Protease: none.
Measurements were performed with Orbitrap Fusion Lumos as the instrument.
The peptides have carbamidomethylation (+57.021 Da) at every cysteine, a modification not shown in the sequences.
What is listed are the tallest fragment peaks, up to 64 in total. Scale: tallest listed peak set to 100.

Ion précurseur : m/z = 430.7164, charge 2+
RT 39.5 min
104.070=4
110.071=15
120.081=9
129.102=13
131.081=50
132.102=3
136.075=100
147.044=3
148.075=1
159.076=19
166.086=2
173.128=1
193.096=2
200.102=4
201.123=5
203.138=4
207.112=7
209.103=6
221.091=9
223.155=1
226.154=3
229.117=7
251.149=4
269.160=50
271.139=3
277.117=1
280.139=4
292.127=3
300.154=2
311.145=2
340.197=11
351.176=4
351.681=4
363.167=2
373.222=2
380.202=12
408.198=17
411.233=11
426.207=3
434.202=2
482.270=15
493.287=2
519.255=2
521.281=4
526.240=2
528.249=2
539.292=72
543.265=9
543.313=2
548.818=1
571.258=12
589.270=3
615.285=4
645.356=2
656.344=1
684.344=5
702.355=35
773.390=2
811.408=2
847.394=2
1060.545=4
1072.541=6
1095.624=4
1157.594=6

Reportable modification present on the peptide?
Nope.

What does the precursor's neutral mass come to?
Mass (neutral) 859.418 Da, computed as (m/z − 1.00728) × 2.

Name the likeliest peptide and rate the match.
SAYGAAAHL
ID confidence: 99%

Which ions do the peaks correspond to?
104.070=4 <?>
110.071=15 <immonium H>
120.081=9 <?>
129.102=13 <?>
131.081=50 <a2+>
132.102=3 <y1+>
136.075=100 <immonium Y>
147.044=3 <?>
148.075=1 <?>
159.076=19 <b2+>
166.086=2 <?>
173.128=1 <?>
193.096=2 <int. YG-CO>
200.102=4 <int. GAA>
201.123=5 <?>
203.138=4 <?>
207.112=7 <?>
209.103=6 <int. AH>
221.091=9 <int. YG>
223.155=1 <?>
226.154=3 <?>
229.117=7 <?>
251.149=4 <y2-H2O+>
269.160=50 <y2+>
271.139=3 <int. GAAA>
277.117=1 <?>
280.139=4 <int. AAH>
292.127=3 <int. AYG>
300.154=2 <?>
311.145=2 <?>
340.197=11 <y3+>
351.176=4 <int. AAAH>
351.681=4 <y7++>
363.167=2 <int. AYGA>
373.222=2 <?>
380.202=12 <?>
408.198=17 <?>
411.233=11 <y4+>
426.207=3 <?>
434.202=2 <?>
482.270=15 <y5+>
493.287=2 <?>
519.255=2 <?>
521.281=4 <?>
526.240=2 <?>
528.249=2 <?>
539.292=72 <y6+>
543.265=9 <?>
543.313=2 <?>
548.818=1 <?>
571.258=12 <?>
589.270=3 <?>
615.285=4 <?>
645.356=2 <?>
656.344=1 <?>
684.344=5 <?>
702.355=35 <y7+>
773.390=2 <y8+>
811.408=2 <?>
847.394=2 <?>
1060.545=4 <?>
1072.541=6 <?>
1095.624=4 <?>
1157.594=6 <?>

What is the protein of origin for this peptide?
Friend leukemia integration 1 transcription factor (FLI1, Q01543, Homo sapiens), residues 21 to 29.

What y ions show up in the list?
y1, y2, y3, y4, y5, y6, y7 and y8.

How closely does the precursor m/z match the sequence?
The calculated m/z equals 430.7167; accordingly, the error equals -0.7 ppm.

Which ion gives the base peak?
The peak at m/z 136.075 is the ion immonium Y, which here means the immonium ion of tyrosine.